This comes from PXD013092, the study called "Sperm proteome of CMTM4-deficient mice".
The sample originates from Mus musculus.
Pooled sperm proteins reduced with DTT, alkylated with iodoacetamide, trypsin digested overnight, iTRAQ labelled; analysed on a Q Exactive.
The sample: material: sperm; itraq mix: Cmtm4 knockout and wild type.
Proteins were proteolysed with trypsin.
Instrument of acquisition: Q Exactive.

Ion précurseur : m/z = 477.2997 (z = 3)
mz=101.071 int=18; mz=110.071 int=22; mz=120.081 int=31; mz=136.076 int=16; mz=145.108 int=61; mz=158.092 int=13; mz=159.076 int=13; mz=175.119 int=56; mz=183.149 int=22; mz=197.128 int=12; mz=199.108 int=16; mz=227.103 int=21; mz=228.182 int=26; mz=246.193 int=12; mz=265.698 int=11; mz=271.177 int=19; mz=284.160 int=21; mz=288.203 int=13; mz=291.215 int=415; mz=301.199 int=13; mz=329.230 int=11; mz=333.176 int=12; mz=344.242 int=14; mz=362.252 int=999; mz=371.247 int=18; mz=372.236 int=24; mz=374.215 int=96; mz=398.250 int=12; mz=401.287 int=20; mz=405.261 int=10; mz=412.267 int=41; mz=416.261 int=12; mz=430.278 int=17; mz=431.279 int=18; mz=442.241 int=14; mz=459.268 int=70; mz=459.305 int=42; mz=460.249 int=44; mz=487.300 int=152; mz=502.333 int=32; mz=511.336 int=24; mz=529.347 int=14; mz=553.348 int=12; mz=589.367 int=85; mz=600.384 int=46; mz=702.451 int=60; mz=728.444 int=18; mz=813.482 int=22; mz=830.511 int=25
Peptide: (itraq4)-TQLIQLSTLLR
Estimated confidence: very high
Modified residues: an iTRAQ 4-plex tag on the N-terminus
Molecular formula: C61[13C]3H116N17[15N]O18
Monoisotopic mass: 1428.8786 Da
Mass error: -0.9 ppm
Cleavages seen: 9 of 10
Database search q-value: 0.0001
Protein match: TBC1 domain family member 15 (Tbc1d15, Q9CXF4)
Neutral mass: 1428.877 Da
Matched peaks: y1 at 175.119 | y2 at 288.203 | y3 at 401.287 | y4 at 502.333 | y5 at 589.367 | y6 at 702.451 | y7 at 830.511 | b2 at 374.215 | b3 at 487.300 | b4 at 600.384 | b5 at 728.444 | y1-NH3 at 158.092 | y2-NH3 at 271.177 | y7-NH3 at 813.482 | a3 at 459.305 | Q immonium at 101.071 | whole tag at 145.108